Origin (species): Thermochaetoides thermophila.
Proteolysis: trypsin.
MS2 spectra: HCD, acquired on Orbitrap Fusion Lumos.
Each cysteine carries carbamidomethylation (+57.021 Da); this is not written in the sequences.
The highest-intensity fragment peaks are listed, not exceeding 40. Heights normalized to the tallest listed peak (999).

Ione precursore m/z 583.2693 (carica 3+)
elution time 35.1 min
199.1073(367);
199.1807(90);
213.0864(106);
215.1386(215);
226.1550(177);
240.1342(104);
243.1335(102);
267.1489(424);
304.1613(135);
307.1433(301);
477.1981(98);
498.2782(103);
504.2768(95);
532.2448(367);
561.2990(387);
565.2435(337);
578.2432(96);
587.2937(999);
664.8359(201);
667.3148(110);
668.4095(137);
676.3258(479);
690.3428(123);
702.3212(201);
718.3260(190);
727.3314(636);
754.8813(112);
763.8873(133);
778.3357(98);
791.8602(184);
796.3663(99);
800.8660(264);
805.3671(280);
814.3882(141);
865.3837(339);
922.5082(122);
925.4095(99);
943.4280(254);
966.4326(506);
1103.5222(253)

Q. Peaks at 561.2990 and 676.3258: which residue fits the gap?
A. Subtraction gives 115.0268, which matches the residue mass of asparagine (N) with deamidation (115.0269).

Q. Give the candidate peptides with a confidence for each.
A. FFTRDFEEN(+0.98)GSLER, probability 99%

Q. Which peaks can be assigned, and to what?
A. 304.16 [y2]; 504.28 [y4]; 561.30 [y5]; 676.33 [y6]; 805.37 [y7]; 727.33 [y12^2]; 800.87 [y13^2]; 667.31 [b5]; 814.39 [b6]; 943.43 [b7]; 718.33 [y12-H2O^2]; 791.86 [y13-H2O^2]; 778.34 [b13-H2O^2]; 267.15 [a2]; 215.14 [int(LE-CO)]; 243.13 [int(LE)]

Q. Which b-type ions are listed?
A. b5, b6 and b7.

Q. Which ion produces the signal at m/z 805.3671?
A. m/z 805.3671: y7, the last 7 residues (ENGSLER), charge 1+.